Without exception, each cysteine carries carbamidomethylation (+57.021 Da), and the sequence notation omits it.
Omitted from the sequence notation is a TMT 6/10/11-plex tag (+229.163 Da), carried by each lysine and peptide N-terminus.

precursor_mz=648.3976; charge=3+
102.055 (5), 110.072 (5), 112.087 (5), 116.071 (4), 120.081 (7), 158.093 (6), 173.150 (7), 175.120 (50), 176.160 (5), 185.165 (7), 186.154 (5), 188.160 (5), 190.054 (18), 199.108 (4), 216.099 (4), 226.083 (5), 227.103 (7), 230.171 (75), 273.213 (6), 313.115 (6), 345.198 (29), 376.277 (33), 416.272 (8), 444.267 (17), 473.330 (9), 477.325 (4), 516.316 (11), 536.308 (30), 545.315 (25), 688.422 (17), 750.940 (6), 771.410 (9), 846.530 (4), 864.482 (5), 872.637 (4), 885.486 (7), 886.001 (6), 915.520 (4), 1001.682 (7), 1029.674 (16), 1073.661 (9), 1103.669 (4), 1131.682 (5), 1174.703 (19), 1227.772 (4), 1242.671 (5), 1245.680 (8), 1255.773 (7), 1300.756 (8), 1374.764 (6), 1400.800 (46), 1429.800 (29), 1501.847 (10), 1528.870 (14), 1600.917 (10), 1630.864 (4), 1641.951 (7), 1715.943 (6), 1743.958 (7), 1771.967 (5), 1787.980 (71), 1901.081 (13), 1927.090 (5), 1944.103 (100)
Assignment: LSKLEPEPNTK
Probability: 90%
PTMs: only the fixed ones
Calculated monoisotopic mass: 1942.1708 Da
Matched intensity: 19%
Bonds covered: 4 of 10
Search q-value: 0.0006
Residues the ladder does not order: L1-E5, P6-E7, P8-N9
Marked peaks: 376.277 -> y1 | 477.325 -> y2 | 688.422 -> y4 | 1029.674 -> b5 | 1255.773 -> b7 | 1001.682 -> a5 | 1227.772 -> a7 | 102.055 -> immonium E | 230.171 -> cleaved tag

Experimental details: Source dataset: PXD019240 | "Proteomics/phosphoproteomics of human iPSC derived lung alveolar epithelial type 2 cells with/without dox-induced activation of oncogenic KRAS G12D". Source species: Homo sapiens. Experimental condition: strain: iPSC line with NKX2-1 GFP and SFTPC tdTomato reporters; material: iPSC-derived alveolar epithelial type 2 cells; genotype: doxycycline-inducible KRAS G12D in AAVS1; extract: whole proteome; tmt mix: doxycycline vs vehicle. The protease here was trypsin. Tandem mass spectra were obtained on Q Exactive HF-X. Charge deconvolution was applied to those fragments whose charge was readable.